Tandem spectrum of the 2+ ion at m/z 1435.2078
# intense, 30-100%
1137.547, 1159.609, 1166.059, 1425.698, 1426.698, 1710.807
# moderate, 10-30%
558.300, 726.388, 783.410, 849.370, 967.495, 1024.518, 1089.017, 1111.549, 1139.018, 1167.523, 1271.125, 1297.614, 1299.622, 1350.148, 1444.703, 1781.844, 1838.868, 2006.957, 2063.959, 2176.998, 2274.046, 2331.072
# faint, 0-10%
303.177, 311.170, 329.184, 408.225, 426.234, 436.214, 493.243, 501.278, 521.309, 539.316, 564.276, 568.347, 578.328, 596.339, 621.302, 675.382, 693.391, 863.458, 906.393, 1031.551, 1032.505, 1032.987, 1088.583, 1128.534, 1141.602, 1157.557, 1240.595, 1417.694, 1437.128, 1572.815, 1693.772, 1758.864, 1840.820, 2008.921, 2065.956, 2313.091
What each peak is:
  303.18 y3
  501.28 y5
  558.30 y6
  726.39 y8
  783.41 y9
  967.50 y11
  1024.52 y12
  1111.55 y13
  1240.60 y14
  1297.61 y15
  1425.70 y16
  1710.81 y19
  1781.84 y20
  1838.87 y21
  2006.96 y23
  2063.96 y24
  1032.51 y24++
  2177.00 y25
  1089.02 y25++
  2274.05 y26
  1137.55 y26++
  2331.07 y27
  1166.06 y27++
  1271.13 y29++
  1299.62 y30++
  1350.15 y31++
  329.18 b4
  426.23 b5
  539.32 b6
  596.34 b7
  693.39 b8
  863.46 b10
  1031.55 b12
  1088.58 b13
  1159.61 b14
  1444.70 b17
  1572.82 b18
  1758.86 b20
  1693.77 y19-NH3
  1128.53 y26-H2O++
  2313.09 y27-H2O
  1157.56 y27-NH3++
  311.17 b4-H2O
  408.23 b5-H2O
  521.31 b6-H2O
  578.33 b7-H2O
  675.38 b8-H2O
  1141.60 b14-H2O
  568.35 a7
  1426.70 precursor-NH3++
  493.24 internal PP[+15.9949]GPAG
Leading candidate: GLTGPIGPP[+15.9949]GPAGAP[+15.9949]GDKGESGPSGPAGPTGAR
Conf.: 75%
Precursor neutral mass: 2868.401 Da

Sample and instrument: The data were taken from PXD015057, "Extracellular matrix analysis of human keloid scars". In terms of species, the sample is from Homo sapiens. Sample conditions: material: dermis (de-epithelialized skin); extract: 4 M guanidine hydrochloride (integral ECM fraction). Digest: trypsin. The experiment used Q Exactive as its mass spectrometer.